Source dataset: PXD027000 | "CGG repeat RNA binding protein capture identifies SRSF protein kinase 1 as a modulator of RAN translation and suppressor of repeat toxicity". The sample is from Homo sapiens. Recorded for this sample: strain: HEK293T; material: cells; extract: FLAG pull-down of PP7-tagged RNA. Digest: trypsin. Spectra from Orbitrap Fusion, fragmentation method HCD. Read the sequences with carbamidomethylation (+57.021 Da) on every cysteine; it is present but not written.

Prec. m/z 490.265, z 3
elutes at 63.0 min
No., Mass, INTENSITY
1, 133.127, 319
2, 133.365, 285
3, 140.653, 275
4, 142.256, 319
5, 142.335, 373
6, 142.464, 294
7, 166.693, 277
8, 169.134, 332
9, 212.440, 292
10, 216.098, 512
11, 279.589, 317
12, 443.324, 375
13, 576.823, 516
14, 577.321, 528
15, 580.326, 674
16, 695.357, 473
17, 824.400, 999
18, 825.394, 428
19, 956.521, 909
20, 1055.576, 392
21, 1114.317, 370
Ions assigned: 580.326 -> y(4); 695.357 -> y(5); 824.400 -> y(6); 956.521 -> y(7); 576.823 -> y(9)++; 216.098 -> b(2); 577.321 -> y(9)++ isotope
Leading candidate: TNTPVK[+4.0251]EDWNVR[+6.0201], 99%
Modifications: a SILAC label on K6 and a heavy SILAC label on R12
Molecular formula: C57[13C]6H95[2H]4N19O21
Explained intensity: 50%
Backbone bonds with an ion: 6 of 11
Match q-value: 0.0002
Observed mass: 1467.773 Da